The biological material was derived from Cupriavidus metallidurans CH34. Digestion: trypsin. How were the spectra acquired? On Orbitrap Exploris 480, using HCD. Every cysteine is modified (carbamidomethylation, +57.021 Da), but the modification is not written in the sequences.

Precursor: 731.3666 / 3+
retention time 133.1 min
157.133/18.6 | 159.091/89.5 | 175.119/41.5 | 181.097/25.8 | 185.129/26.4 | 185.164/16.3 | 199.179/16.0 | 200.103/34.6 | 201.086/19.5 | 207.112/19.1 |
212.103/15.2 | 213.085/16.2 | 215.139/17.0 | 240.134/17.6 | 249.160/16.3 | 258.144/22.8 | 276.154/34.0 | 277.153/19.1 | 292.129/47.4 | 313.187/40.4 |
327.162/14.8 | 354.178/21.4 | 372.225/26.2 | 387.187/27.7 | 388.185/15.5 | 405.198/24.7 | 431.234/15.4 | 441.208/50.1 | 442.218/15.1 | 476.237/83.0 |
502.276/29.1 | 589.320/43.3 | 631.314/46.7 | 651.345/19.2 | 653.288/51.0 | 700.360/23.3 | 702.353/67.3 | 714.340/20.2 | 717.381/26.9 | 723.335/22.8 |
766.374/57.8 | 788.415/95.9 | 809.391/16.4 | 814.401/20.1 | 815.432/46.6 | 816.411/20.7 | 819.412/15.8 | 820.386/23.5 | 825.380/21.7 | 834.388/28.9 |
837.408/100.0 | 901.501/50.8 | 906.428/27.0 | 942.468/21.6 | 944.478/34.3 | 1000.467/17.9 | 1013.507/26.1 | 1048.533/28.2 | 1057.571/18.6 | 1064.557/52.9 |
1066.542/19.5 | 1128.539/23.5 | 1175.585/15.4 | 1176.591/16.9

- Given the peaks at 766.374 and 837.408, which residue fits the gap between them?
  Observed difference: 71.034. Matching residue: alanine (A). Residue mass: 71.037.

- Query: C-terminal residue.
  That is lysine (K).

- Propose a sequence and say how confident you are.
  SPAANPDIAYQYLAQIAEEK
Match confidence: 99%

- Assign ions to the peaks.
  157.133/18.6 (internal IA-CO) | 159.091/89.5 (unassigned) | 175.119/41.5 (unassigned) | 181.097/25.8 (unassigned) | 185.129/26.4 (internal IA) | 185.164/16.3 (unassigned) | 199.179/16.0 (unassigned) | 200.103/34.6 (internal AQ) | 201.086/19.5 (internal AE) | 207.112/19.1 (unassigned) |
212.103/15.2 (internal NP) | 213.085/16.2 (internal PD) | 215.139/17.0 (unassigned) | 240.134/17.6 (internal PAA) | 249.160/16.3 (internal YL-CO) | 258.144/22.8 (y2-H2O) | 276.154/34.0 (y2) | 277.153/19.1 (internal YL) | 292.129/47.4 (internal YQ) | 313.187/40.4 (internal LAQ) |
327.162/14.8 (b4) | 354.178/21.4 (internal PAAN) | 372.225/26.2 (unassigned) | 387.187/27.7 (y3-H2O) | 388.185/15.5 (unassigned) | 405.198/24.7 (y3) | 431.234/15.4 (unassigned) | 441.208/50.1 (b5) | 442.218/15.1 (unassigned) | 476.237/83.0 (y4) |
502.276/29.1 (unassigned) | 589.320/43.3 (y5) | 631.314/46.7 (unassigned) | 651.345/19.2 (unassigned) | 653.288/51.0 (b7) | 700.360/23.3 (y6-NH3) | 702.353/67.3 (y19(3+)) | 714.340/20.2 (unassigned) | 717.381/26.9 (y6) | 723.335/22.8 (unassigned) |
766.374/57.8 (b8) | 788.415/95.9 (y7) | 809.391/16.4 (unassigned) | 814.401/20.1 (unassigned) | 815.432/46.6 (unassigned) | 816.411/20.7 (unassigned) | 819.412/15.8 (b9-H2O) | 820.386/23.5 (b9-NH3) | 825.380/21.7 (unassigned) | 834.388/28.9 (unassigned) |
837.408/100.0 (b9) | 901.501/50.8 (y8) | 906.428/27.0 (unassigned) | 942.468/21.6 (unassigned) | 944.478/34.3 (unassigned) | 1000.467/17.9 (b10) | 1013.507/26.1 (unassigned) | 1048.533/28.2 (unassigned) | 1057.571/18.6 (unassigned) | 1064.557/52.9 (y9) |
1066.542/19.5 (unassigned) | 1128.539/23.5 (b11) | 1175.585/15.4 (y10-NH3) | 1176.591/16.9 (y10-NH3+i)